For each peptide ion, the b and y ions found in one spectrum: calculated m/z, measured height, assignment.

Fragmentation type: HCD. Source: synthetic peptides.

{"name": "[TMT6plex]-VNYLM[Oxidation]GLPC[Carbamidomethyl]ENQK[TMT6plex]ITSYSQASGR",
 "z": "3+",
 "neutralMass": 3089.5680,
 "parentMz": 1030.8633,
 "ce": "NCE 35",
 "peaks": [[175.1190, 40, "y1"], [232.1404, 13, "y2"], [319.1725, 20, "y3"], [329.2386, 100, "b1"], [390.2096, 20, "y4"], [443.2816, 80, "b2"], [518.2681, 7, "y5"], [605.3002, 33, "y6"], [606.3448, 100, "b3"], [713.8962, 7, "y11^2"], [719.4290, 93, "b4"], [768.3635, 20, "y7"], [777.9255, 13, "y12^2"], [834.9470, 40, "y13^2"], [855.3955, 40, "y8"], [866.4644, 20, "b5"], [923.4858, 33, "b6"], [956.4432, 73, "y9"], [1028.0100, 80, "y16^2"], [1036.5698, 67, "b7"], [1069.5272, 53, "y10"], [1084.5520, 7, "y17^2"], [1113.0627, 20, "y18^2"], [1293.6533, 27, "b9"], [1351.1902, 27, "b19^2"]]}

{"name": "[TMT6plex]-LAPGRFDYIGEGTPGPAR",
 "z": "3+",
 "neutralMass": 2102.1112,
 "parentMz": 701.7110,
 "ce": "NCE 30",
 "peaks": [[175.1190, 14, "y1"], [343.2543, 9, "b1"], [362.7370, 9, "b5^2"], [414.2914, 14, "b2"], [493.7847, 100, "b7^2"], [497.2831, 14, "y5"], [575.3163, 9, "b8^2"], [631.8584, 9, "b9^2"], [655.3522, 18, "y7"], [724.8904, 18, "b11^2"], [753.4011, 9, "b12^2"], [803.9250, 23, "b13^2"], [841.4163, 23, "y9"], [845.4208, 14, "y16^2"], [880.9621, 27, "b15^2"], [954.5003, 9, "y10"], [965.0070, 14, "b17^2"], [1117.5636, 45, "y11"]]}

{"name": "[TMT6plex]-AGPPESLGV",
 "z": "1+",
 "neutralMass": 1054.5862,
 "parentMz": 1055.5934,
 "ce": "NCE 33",
 "peaks": [[175.1077, 1, "y2"], [301.2073, 65, "b1"], [358.2288, 94, "b2"], [375.2238, 2, "y4"], [455.2816, 40, "b3"], [552.3343, 1, "b4"], [601.3192, 13, "y6"], [681.3769, 77, "b5"], [698.3719, 100, "y7"], [755.3934, 26, "y8"], [768.4089, 84, "b6"], [881.4930, 54, "b7"], [938.5145, 29, "b8"]]}

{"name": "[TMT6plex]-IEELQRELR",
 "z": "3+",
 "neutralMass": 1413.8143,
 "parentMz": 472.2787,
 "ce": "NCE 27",
 "peaks": [[175.1190, 40, "y1"], [287.1770, 4, "y4^2"], [288.2030, 79, "y2"], [343.2543, 18, "b1"], [351.2063, 4, "y5^2"], [407.7483, 67, "y6^2"], [417.2456, 17, "y3"], [499.7953, 31, "b6^2"], [536.7909, 13, "y8^2"], [564.3165, 84, "b7^2"], [573.3467, 17, "y4"], [601.3395, 100, "b3"], [620.8586, 36, "b8^2"], [714.4235, 22, "b4"], [814.4894, 2, "y6"], [842.4821, 5, "b5"], [943.5320, 1, "y7"]]}

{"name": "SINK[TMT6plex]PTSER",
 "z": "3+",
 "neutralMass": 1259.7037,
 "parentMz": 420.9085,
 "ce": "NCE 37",
 "peaks": [[175.1190, 39, "y1"], [201.1234, 18, "b2"], [295.1506, 5, "y5^2"], [304.1616, 3, "y2"], [315.1663, 2, "b3"], [336.7157, 1, "b4^2"], [391.1936, 8, "y3"], [473.7796, 11, "y6^2"], [492.2412, 20, "y4"], [530.8011, 28, "y7^2"], [589.2940, 100, "y5"]]}

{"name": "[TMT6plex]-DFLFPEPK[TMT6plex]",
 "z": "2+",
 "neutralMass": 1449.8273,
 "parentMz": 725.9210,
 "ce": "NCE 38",
 "peaks": [[345.1971, 47, "b1"], [376.2757, 8, "y1"], [473.3285, 100, "y2"], [492.2656, 43, "b2"], [602.3711, 4, "y3"], [605.3496, 42, "b3"], [699.4238, 33, "y4"], [752.4180, 22, "b4"], [846.4922, 8, "y5"], [849.4708, 1, "b5"], [959.5764, 1, "y6"], [978.5134, 5, "b6"], [1106.6448, 1, "y7"]]}

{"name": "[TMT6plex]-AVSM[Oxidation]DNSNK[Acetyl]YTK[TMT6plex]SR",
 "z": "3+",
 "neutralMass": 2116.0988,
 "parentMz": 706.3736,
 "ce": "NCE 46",
 "peaks": [[175.1190, 31, "y1"], [262.1510, 12, "y2"], [301.2073, 100, "b1"], [310.2081, 13, "y3^2"], [360.7319, 4, "y4^2"], [400.2757, 56, "b2"], [442.2636, 5, "y5^2"], [487.3078, 34, "b3"], [527.3163, 6, "y6^2"], [584.3378, 8, "y7^2"], [619.4089, 5, "y3"], [627.8538, 5, "y8^2"], [684.8753, 14, "y9^2"], [720.4565, 11, "y4"], [742.3887, 4, "y10^2"], [749.3701, 3, "b5"], [883.5199, 11, "y5"], [1053.6254, 6, "y6"], [1254.7003, 3, "y8"], [1368.7433, 3, "y9"]]}

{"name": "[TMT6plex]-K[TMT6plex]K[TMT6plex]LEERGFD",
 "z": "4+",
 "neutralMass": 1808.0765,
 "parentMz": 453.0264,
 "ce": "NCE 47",
 "peaks": [[134.0448, 78, "y1"], [281.1132, 25, "y2"], [294.2177, 40, "b1^2"], [315.5669, 40, "b2^3"], [353.2615, 34, "b3^3"], [396.2757, 100, "b4^3"], [439.2899, 65, "b5^3"], [472.8466, 12, "b2^2"], [494.2358, 63, "y4"], [587.4281, 11, "b1"], [611.8351, 13, "y8^2"], [623.2784, 71, "y5"], [658.4313, 27, "b5^2"], [752.3210, 27, "y6"], [865.4050, 27, "y7"]]}

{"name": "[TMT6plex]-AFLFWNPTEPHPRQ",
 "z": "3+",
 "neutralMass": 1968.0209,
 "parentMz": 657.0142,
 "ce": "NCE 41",
 "peaks": [[147.0764, 2, "y1"], [269.1483, 3, "y4^2"], [301.2073, 27, "b1"], [303.1775, 3, "y2"], [317.6746, 5, "y5^2"], [400.2303, 39, "y3"], [448.2757, 67, "b2"], [481.2462, 3, "y8^2"], [537.2892, 6, "y4"], [561.3598, 100, "b3"], [634.3420, 70, "y5"], [708.4282, 73, "b4"], [763.3846, 9, "y6"], [864.4323, 8, "y7"], [894.5075, 8, "b5"], [961.4850, 24, "y8"], [1008.5505, 8, "b6"], [1075.5280, 3, "y9"]]}

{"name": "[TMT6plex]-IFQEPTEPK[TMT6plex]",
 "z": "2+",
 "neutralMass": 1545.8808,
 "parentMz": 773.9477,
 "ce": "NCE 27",
 "peaks": [[343.2543, 51, "b1"], [376.2757, 5, "y1"], [400.7394, 1, "y5^2"], [473.3285, 100, "y2"], [490.3227, 22, "b2"], [602.3711, 5, "y3"], [602.8242, 1, "y8^2"], [618.3813, 22, "b3"], [703.4188, 4, "y4"], [747.4238, 73, "b4"], [800.4716, 73, "y5"], [844.4766, 2, "b5"], [929.5141, 13, "y6"], [945.5243, 3, "b6"], [1057.5728, 8, "y7"], [1074.5669, 32, "b7"], [1204.6411, 19, "y8"]]}

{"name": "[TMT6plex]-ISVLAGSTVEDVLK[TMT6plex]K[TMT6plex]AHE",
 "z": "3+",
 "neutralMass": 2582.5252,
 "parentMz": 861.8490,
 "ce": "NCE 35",
 "peaks": [[285.1194, 29, "y2"], [343.2543, 66, "b1"], [430.2863, 39, "b2"], [529.3547, 44, "b3"], [535.8398, 20, "y5^2"], [592.3818, 17, "y6^2"], [641.9160, 86, "y7^2"], [642.4388, 100, "b4"], [699.4294, 24, "y8^2"], [713.4759, 22, "b5"], [763.9507, 15, "y9^2"], [770.4974, 24, "b6"], [813.4850, 29, "y10^2"], [857.5294, 15, "b7"], [936.0663, 39, "b14^2"], [958.5771, 10, "b8"], [971.5541, 24, "y14^2"], [1028.0962, 51, "y15^2"], [1077.6304, 12, "y16^2"], [1121.1464, 42, "y17^2"], [1150.2139, 10, "b16^2"], [1301.7150, 15, "b11"]]}

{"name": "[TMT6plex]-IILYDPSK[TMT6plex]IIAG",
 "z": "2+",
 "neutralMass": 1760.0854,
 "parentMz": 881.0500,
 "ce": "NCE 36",
 "peaks": [[343.2543, 66, "b1"], [456.3383, 58, "b2"], [569.4224, 41, "b3"], [694.9313, 48, "b8^2"], [730.5024, 6, "y5"], [732.4857, 14, "b4"], [751.4733, 37, "b9^2"], [808.0154, 30, "b10^2"], [843.5339, 7, "b11^2"], [847.5127, 94, "b5"], [914.5872, 100, "y7"], [1029.6141, 12, "y8"], [1192.6775, 9, "y9"], [1305.7616, 12, "y10"], [1418.8456, 11, "y11"]]}

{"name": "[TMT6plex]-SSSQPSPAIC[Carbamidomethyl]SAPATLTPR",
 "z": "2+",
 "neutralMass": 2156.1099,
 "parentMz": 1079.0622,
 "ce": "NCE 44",
 "peaks": [[175.1190, 37, "y1"], [272.1717, 46, "y2"], [317.2022, 74, "b1"], [373.2194, 8, "y3"], [404.2343, 64, "b2"], [486.3035, 6, "y4"], [491.2663, 85, "b3"], [587.3511, 5, "y5"], [619.3249, 100, "b4"], [658.3882, 2, "y6"], [716.3776, 9, "b5"], [755.4410, 22, "y7"], [803.4097, 33, "b6"], [826.4781, 11, "y8"], [900.4624, 4, "b7"], [913.5101, 14, "y9"], [971.4995, 20, "b8"], [1073.5408, 14, "y10"], [1084.5836, 5, "b9"], [1186.6249, 7, "y11"], [1331.6462, 2, "b11"], [1354.7147, 12, "y13"], [1441.7468, 2, "y14"], [1538.7996, 10, "y15"]]}

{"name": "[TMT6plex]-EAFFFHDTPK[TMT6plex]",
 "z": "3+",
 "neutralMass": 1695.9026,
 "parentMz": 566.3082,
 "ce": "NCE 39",
 "peaks": [[237.1679, 3, "y2^2"], [359.2128, 9, "b1"], [376.2757, 34, "y1"], [413.7346, 11, "y5^2"], [430.2499, 25, "b2"], [473.3285, 100, "y2"], [504.7607, 6, "b6^2"], [562.2742, 27, "b7^2"], [574.3762, 38, "y3"], [577.3184, 71, "b3"], [612.7980, 2, "b8^2"], [689.4031, 35, "y4"], [724.3867, 88, "b4"], [826.4620, 6, "y5"], [871.4551, 53, "b5"], [1008.5141, 1, "b6"], [1123.5410, 2, "b7"]]}